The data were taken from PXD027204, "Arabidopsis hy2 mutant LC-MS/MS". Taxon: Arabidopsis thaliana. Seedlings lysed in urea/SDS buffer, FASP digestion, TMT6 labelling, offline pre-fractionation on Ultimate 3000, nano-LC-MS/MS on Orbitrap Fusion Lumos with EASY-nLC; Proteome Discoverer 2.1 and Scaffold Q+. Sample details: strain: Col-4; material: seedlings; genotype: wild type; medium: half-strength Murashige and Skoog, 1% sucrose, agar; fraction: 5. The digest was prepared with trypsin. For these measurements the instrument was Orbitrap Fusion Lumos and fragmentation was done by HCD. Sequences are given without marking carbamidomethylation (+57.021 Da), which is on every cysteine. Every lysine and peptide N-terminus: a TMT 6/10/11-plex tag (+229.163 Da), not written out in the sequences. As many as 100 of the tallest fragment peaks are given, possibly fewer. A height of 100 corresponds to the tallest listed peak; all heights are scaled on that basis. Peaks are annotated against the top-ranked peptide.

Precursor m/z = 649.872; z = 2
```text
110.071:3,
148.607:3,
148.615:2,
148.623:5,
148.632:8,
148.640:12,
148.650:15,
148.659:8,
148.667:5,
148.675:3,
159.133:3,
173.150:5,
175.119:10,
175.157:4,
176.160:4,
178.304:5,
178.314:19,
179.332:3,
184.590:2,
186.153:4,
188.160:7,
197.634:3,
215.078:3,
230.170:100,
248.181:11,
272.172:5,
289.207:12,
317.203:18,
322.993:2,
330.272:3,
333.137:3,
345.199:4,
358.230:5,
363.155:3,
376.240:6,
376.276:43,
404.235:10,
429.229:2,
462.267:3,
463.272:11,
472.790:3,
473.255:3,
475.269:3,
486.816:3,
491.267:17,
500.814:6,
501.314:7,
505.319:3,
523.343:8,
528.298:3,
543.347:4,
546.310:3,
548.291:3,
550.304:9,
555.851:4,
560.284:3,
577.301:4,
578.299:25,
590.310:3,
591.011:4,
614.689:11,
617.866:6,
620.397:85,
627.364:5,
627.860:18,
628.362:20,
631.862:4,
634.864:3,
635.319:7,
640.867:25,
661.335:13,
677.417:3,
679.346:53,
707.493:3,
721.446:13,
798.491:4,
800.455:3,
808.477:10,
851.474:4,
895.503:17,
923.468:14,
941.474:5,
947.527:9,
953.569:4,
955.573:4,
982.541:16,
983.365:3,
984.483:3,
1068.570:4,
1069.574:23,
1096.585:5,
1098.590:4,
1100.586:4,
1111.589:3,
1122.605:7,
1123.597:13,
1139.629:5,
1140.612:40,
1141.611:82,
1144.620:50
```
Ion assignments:
mz,ion
230.17,whole tag
289.21,a1
317.20,b1
376.24,a2
376.28,y1
404.24,b2
463.27,a3
473.26,b3-18
491.27,b3
523.34,y2
550.30,a4
560.28,b4-18
578.30,b4
620.40,y3
640.87,parent-18^2+
661.34,b5-18
679.35,b5
721.45,y4
808.48,y5
895.50,y6
923.47,b7
982.54,y7
Leading candidate: SSSSTPFK
Assignment confidence: 99%
Lower-ranked matches: none in contention
Modifications: only the fixed ones
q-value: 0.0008
Neutral mass: 1297.729 Da